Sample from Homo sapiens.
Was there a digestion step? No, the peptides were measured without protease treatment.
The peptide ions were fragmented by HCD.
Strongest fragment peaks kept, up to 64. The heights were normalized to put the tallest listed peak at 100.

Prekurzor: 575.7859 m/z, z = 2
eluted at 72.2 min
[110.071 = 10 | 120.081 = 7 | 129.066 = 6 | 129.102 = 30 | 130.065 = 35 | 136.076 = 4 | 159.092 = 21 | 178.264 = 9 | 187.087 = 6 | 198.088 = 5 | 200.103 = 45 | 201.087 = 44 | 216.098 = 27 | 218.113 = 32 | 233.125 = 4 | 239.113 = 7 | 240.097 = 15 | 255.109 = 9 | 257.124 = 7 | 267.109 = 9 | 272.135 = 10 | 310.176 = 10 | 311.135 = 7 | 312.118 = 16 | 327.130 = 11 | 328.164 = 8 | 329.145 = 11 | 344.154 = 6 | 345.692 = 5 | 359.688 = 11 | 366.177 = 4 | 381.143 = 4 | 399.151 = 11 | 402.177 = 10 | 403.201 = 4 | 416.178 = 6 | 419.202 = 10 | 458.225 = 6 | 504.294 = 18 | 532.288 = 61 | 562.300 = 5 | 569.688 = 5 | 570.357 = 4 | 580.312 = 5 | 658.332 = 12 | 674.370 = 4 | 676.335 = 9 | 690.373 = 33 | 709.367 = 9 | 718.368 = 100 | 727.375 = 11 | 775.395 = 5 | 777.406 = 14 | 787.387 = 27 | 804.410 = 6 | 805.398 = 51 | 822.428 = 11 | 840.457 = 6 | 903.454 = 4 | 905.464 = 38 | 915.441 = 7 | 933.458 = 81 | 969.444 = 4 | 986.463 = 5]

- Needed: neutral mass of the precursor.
  1149.557 Da, calculated as (m/z − 1.00728) × 2.

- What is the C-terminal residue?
  Alanine, i.e. A.

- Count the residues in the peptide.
  9 residues in total.

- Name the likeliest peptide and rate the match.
  DRFLWSQQA - 0.99

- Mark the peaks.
  120.081: imm(F), 159.092: imm(W), 198.088: internal-SQ-H2O, 200.103: y2-H2O, 201.087: y2-NH3, 216.098: internal-SQ, 218.113: y2, 255.109: b2-NH3, 257.124: internal-QQ, 272.135: b2, 328.164: y3-H2O, 329.145: y3-NH3, 344.154: internal-SQQ, 359.688: b5++, 402.177: b3-NH3, 403.201: b6++, 416.178: y4-NH3, 419.202: b3, 458.225: b7-H2O++, 504.294: a4, 532.288: b4, 690.373: a5, 718.368: b5, 777.406: a6, 787.387: b6-H2O, 805.398: b6, 905.464: a7, 915.441: b7-H2O, 933.458: b7
Probable second peptide in the scan: HEVLTFIKY (2+), giving 267.109: b2, 310.176: y2, 366.177: b3, 580.312: b5, 727.375: b6, 840.457: b7